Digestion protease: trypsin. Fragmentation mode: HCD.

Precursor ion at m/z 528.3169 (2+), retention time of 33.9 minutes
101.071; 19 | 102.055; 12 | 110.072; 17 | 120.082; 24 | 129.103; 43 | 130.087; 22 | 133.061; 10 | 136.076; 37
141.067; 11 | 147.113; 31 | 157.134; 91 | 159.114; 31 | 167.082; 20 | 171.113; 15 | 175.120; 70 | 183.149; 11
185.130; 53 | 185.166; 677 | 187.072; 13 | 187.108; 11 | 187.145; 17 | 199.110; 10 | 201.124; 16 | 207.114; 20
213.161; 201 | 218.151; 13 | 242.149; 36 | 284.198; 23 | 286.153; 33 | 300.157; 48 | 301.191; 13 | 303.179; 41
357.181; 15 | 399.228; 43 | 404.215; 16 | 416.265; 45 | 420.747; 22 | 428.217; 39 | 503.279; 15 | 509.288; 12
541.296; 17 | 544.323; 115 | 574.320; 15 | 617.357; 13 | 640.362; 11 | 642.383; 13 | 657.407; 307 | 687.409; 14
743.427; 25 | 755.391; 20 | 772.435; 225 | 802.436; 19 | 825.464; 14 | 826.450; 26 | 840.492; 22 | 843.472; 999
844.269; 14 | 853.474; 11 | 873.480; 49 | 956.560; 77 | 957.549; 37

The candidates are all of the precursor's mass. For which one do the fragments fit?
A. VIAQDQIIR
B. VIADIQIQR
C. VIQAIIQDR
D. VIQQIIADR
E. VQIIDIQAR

Answer B: VIADIQIQR. Ion types: b and y; matched: 6 for A, 11 for B, 4 for C, 4 for D and 2 for E.

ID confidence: 99%
Identified fragments:
175.120: y1
303.179: y2
416.265: y3
544.323: y4
657.407: y5
772.435: y6
843.472: y7
956.560: y8
213.161: b2
284.198: b3
399.228: b4
286.153: y2-NH3
825.464: y7-H2O
826.450: y7-NH3
185.166: a2
157.134: int(IA-CO)
185.130: int(IA)
187.072: int(AD)
242.149: int(IQ)
300.157: int(IAD)
357.181: int(DIQ)
428.217: int(ADIQ)
101.071: Imm-Q